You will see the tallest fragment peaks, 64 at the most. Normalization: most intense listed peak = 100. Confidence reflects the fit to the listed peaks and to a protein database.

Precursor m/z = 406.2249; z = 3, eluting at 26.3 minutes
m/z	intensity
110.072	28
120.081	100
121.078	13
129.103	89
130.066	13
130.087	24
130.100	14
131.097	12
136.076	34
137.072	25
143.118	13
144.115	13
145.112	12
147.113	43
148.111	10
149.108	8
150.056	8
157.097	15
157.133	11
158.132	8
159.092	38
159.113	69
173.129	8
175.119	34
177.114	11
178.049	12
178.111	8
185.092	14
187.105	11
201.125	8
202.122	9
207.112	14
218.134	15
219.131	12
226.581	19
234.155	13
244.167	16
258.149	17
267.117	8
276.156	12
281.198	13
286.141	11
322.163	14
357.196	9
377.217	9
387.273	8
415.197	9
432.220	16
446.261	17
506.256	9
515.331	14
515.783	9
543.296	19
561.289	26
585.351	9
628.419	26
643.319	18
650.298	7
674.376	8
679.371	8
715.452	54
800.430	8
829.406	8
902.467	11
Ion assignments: {"y1 +K": 147.113, "y2 +E": 276.156, "y4 +GL": 446.261, "y5 +D": 561.289, "y6 +L": 674.376, "y8 +PM": 902.467, "y9^2 +K": 515.783, "y10^3 +V": 377.217, "b2 +SV": 187.105, "b5 +KPM": 543.296, "y1-18": 129.103, "y1-17": 130.087, "y2-18": 258.149, "y2-17^2": 130.066, "a2": 159.113, "int LDG": 286.141, "int KPM": 357.196}
Best hit: SVKPMLDGLEK, 99%
Molecular formula: C53H93N13O17S | Monoisotopic mass: 1215.6533 Da | Explained intensity: 34% | Neutral mass: 1215.653 Da | Order not fixed by the main ion series: P4-M5, G8-L9

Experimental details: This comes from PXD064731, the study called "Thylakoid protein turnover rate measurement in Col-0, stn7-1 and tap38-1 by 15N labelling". The biological source of the sample is Arabidopsis thaliana. Sample conditions: strain: Col-0; genotype: wild type; treatment: 15N metabolic labelling. Protein digestion was performed with trypsin. Fragmentation was carried out by HCD, with Orbitrap Exploris 240 as the instrument.